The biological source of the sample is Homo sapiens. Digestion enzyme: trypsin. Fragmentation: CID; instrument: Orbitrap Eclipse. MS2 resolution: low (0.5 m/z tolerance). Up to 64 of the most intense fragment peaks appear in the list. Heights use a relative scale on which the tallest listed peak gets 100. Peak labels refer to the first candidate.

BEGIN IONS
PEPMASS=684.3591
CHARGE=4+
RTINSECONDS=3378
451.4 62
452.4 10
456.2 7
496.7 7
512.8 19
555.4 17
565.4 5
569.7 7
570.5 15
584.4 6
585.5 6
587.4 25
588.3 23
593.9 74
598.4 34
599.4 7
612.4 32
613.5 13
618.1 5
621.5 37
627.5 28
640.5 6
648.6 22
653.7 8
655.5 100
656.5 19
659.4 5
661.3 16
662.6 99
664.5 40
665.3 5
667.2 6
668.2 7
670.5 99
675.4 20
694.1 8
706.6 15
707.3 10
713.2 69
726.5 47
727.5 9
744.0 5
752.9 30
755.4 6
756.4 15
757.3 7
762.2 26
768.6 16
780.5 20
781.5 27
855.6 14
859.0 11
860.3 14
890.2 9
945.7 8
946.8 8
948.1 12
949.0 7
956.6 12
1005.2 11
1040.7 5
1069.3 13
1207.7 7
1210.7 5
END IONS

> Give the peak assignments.
- y1, 451.4
- y2, 598.4
- y3, 655.5
- y4, 726.5
- y5, 855.6
- y6, 956.6
- y10 2+, 706.6
- b8 2+, 662.6
- b10 3+, 512.8
- b12 2+, 890.2
- b13 3+, 627.5
- b14 2+, 1005.2
- b15 2+, 1040.7
- b16 2+, 1069.3
- b16 3+, 713.2
- b17 3+, 762.2
- b11 3+ or y12 3+, 555.4
- b7 2+ or b12 3+, 593.9
- b14 3+ or b3-H2O, 670.5
- b10 2+ or b4-NH3, 768.6
- y1 iso1, 452.4
- y2 iso1, 599.4
- y3 iso1, 656.5
- y4 iso1, 727.5

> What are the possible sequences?
#1 [+304.2071]-RLNPTWNHPDQDTEAGFK[+304.2071] (99%)